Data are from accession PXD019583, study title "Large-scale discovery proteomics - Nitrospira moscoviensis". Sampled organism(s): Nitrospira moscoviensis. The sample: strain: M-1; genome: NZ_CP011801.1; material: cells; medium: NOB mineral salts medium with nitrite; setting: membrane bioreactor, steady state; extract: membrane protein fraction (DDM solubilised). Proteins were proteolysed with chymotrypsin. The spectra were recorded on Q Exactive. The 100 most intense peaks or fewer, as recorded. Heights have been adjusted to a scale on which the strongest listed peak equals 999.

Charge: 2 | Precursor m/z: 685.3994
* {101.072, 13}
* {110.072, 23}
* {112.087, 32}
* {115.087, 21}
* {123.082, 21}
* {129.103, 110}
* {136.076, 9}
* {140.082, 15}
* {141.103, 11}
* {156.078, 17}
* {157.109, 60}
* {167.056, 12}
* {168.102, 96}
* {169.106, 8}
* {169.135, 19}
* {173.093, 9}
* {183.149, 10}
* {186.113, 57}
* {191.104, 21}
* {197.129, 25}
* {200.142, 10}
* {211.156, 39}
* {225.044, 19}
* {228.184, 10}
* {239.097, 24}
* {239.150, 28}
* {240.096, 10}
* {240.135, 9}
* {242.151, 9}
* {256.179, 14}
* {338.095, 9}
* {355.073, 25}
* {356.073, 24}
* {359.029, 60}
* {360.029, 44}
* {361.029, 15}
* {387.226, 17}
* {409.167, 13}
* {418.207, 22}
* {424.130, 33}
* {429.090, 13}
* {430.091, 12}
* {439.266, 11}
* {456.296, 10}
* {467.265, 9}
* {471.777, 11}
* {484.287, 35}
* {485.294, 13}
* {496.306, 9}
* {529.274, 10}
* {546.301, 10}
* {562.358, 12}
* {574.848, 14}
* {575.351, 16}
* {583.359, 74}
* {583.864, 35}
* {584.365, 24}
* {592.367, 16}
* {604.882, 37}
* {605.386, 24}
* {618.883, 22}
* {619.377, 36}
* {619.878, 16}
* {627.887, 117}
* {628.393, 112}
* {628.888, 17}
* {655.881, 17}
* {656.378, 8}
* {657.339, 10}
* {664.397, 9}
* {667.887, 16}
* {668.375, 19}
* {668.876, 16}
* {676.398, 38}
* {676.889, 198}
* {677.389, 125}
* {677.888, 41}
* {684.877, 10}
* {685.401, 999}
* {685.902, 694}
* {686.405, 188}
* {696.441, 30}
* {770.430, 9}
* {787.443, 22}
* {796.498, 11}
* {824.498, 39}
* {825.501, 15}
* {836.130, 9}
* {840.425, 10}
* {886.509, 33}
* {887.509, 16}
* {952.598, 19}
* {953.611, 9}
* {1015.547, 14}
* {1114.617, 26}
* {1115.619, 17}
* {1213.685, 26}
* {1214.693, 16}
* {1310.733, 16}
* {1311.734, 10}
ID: RVVEVIQKGRAD
Posterior probability: 99%
Mass error: +0.4 ppm
Intensity explained: 66%
Measured neutral mass: 1368.784 Da
Stretches of unproven order: G9-A11
Matched peaks: 101.072 = immonium Q, 112.087 = immonium R-NH3, 228.184 = a2, 239.150 = b2-NH3, 256.179 = b2, 418.207 = y4, 456.296 = a4, 467.265 = b4-NH3, 484.287 = b4, 485.294 = b4 iso1, 496.306 = b9-H2O^2, 529.274 = y5-NH3, 546.301 = y5, 574.848 = b10-NH3^2, 575.351 = b10-NH3^2 iso1, 583.359 = b5, 584.365 = b5 iso1, 618.883 = b11^2, 657.339 = y6-NH3, 676.398 = parent-H2O^2, 676.889 = parent-NH3^2, 677.389 = parent-NH3^2 iso1, 677.888 = parent-NH3^2 iso2, 685.401 = parent^2, 685.902 = parent^2 iso1, 686.405 = parent^2 iso2, 696.441 = b6, 770.430 = y7-NH3, 787.443 = y7, 824.498 = b7, 825.501 = b7 iso1, 886.509 = y8, 887.509 = y8 iso1, 952.598 = b8, 1015.547 = y9, 1114.617 = y10, 1115.619 = y10 iso1, 1213.685 = y11, 1214.693 = y11 iso1